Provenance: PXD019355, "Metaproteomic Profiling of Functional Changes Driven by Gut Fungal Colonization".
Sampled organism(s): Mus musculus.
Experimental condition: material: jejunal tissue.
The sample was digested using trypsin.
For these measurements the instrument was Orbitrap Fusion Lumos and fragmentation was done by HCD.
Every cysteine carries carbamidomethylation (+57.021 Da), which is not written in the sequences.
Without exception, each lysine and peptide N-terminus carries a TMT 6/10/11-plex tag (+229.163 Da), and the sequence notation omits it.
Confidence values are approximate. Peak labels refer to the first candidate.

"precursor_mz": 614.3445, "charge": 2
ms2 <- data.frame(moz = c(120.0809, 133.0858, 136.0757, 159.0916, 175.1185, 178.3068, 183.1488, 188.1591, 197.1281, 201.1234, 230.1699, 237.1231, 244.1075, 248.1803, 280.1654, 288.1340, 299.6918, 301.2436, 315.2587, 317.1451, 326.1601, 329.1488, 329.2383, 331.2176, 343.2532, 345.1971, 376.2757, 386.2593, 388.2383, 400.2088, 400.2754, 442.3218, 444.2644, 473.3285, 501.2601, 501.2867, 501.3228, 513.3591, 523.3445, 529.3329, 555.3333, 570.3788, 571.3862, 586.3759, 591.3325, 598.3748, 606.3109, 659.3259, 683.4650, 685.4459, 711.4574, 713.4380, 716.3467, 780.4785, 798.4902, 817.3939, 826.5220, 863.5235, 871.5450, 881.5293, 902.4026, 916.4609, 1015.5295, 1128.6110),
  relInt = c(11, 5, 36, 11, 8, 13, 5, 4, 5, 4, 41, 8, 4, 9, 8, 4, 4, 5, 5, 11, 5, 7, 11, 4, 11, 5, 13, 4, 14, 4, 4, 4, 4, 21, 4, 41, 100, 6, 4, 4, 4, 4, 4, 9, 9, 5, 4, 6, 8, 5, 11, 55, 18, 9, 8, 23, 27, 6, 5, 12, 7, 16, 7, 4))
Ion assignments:
120.0809	immonium F
136.0757	immonium Y
230.1699	intact tag
329.1488	y2
331.2176	b1
388.2383	b2
473.3285	a3
501.3228	b3
570.3788	a4
598.3748	b4
683.4650	a5
711.4574	b5
780.4785	b6-H2O
798.4902	b6
881.5293	b7-H2O
Ranked matches:
1. TGLPLSTYF | 70%
2. TGLPISTYF | 30%
The sequence fits with Ile and with Leu.
Observed mass: 1226.674 Da